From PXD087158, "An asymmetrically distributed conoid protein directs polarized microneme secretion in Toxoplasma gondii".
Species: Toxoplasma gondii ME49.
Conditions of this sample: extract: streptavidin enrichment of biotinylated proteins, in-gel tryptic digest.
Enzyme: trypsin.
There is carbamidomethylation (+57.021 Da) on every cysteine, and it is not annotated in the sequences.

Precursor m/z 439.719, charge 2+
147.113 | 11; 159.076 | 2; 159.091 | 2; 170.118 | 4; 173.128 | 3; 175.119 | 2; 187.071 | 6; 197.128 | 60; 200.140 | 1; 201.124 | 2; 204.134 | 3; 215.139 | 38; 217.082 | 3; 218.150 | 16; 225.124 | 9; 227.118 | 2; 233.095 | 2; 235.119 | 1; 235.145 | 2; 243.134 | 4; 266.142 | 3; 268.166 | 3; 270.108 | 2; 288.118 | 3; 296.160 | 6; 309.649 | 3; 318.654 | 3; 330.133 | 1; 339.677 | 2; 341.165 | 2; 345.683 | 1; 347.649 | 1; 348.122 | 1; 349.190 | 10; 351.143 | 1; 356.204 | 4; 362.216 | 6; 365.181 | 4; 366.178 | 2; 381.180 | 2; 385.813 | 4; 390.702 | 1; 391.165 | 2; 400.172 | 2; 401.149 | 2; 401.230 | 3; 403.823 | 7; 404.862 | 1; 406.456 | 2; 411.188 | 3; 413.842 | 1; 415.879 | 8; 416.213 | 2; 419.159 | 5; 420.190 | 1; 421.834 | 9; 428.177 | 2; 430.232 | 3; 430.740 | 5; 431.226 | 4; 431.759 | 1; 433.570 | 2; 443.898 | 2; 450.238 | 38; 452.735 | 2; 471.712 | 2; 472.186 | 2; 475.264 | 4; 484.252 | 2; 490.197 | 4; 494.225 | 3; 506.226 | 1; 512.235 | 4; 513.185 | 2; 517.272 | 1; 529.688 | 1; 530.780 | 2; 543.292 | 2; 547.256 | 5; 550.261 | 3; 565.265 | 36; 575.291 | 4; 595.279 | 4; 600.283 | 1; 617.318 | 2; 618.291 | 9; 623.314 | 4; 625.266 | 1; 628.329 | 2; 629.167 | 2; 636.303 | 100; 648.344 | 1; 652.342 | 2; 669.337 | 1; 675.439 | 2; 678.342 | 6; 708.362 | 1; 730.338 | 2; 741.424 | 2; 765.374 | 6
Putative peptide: EIADTMAK
Assignment confidence: confident, 99%
Lower-ranked matches: n/a
Chemical formula: C36H63N9O14S | Calculated monoisotopic mass: 877.4215 Da | Share of listed intensity explained: 56% | Backbone bonds with an ion: 6 of 7 | Organism: Toxoplasma gondii | Neutral mass: 877.423 Da | Residues whose order the peaks leave open: E1-I2
Ion assignments: [(147.113, "y(1)"), (218.150, "y(2)"), (349.190, "y(3)"), (450.238, "y(4)"), (565.265, "y(5)"), (636.303, "y(6)"), (318.654, "y(6)(2+)"), (243.134, "b(2)"), (200.140, "y(2)-18"), (201.124, "y(2)-17"), (547.256, "y(5)-18"), (618.291, "y(6)-18"), (309.649, "y(6)-18(2+)"), (225.124, "b(2)-18"), (296.160, "b(3)-18"), (411.188, "b(4)-18"), (512.235, "b(5)-18"), (215.139, "a(2)"), (159.076, "internal AD-28"), (187.071, "internal AD"), (217.082, "internal DT"), (233.095, "internal TM"), (270.108, "internal ADT-18"), (288.118, "internal ADT"), (348.122, "internal DTM"), (419.159, "internal ADTM")]